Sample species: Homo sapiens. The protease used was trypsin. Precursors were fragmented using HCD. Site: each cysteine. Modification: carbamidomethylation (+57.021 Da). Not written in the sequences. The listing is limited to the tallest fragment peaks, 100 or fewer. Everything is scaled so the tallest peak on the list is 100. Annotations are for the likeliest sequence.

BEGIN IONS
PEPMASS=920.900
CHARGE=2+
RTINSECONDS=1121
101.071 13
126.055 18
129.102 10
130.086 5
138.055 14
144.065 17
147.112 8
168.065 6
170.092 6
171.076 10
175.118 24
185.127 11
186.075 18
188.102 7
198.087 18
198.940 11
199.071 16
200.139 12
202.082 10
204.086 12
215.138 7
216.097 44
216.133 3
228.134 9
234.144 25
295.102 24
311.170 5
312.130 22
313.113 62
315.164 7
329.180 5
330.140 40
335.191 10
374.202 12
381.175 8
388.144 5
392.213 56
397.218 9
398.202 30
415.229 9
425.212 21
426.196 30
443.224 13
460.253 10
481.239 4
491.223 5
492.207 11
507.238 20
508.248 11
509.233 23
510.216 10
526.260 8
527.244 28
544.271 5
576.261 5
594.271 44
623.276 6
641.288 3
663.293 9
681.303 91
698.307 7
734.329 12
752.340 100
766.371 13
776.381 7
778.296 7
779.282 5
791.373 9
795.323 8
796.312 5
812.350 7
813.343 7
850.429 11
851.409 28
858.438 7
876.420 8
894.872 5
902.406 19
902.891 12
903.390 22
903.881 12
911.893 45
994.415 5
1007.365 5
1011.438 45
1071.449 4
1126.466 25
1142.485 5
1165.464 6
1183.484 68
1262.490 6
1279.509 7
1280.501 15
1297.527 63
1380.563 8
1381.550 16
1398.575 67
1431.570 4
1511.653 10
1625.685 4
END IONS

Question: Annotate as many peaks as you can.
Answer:
101.071 a1
129.102 y1-H2O
130.086 y1-NH3
147.112 y1
188.102 a2
198.087 b2-H2O
199.071 b2-NH3
200.139 int(NL-CO)
202.082 int(SN)
215.138 int(LT)
216.097 b2
216.133 y2-H2O
228.134 int(NL)
234.144 y2
311.170 int(NLT-H2O)
312.130 b3-H2O
313.113 b3-NH3
315.164 int(SNL)
329.180 int(NLT)
330.140 b3
335.191 y3
374.202 y4-H2O
388.144 int(TNGD)
392.213 y4
415.229 a4
425.212 b4-H2O
426.196 b4-NH3
443.224 b4
507.238 y5
526.260 b5-H2O
527.244 b5-NH3
544.271 b5
576.261 y6-H2O
594.271 y6
641.288 b6-NH3
663.293 y7-H2O
681.303 y7
698.307 b7-NH3
734.329 y8-H2O
752.340 y8
812.350 b8-H2O
851.409 y9
911.893 precursor-H2O(2+)
994.415 y10-NH3
1011.438 y10
1071.449 b10-H2O
1126.466 y11
1142.485 b11-H2O
1165.464 y12-H2O
1183.484 y12
1279.509 y13-H2O
1280.501 y13-NH3
1297.527 y13
1380.563 y14-H2O
1381.550 y14-NH3
1398.575 y14
1431.570 b14-H2O
1511.653 y15

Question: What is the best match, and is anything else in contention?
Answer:
* QSNLTNGDCVASSDGTSK: near certain, 99%

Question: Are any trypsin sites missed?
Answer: Missed sites: 0.

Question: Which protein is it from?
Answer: F-box only protein 30 (FBXO30, Q8TB52), residues 309 to 326.

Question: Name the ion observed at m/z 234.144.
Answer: You are looking at y2 at m/z 234.144, which corresponds to the last 2 residues (SK), charge 1+.

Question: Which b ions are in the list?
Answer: b2, b3, b4 and b5.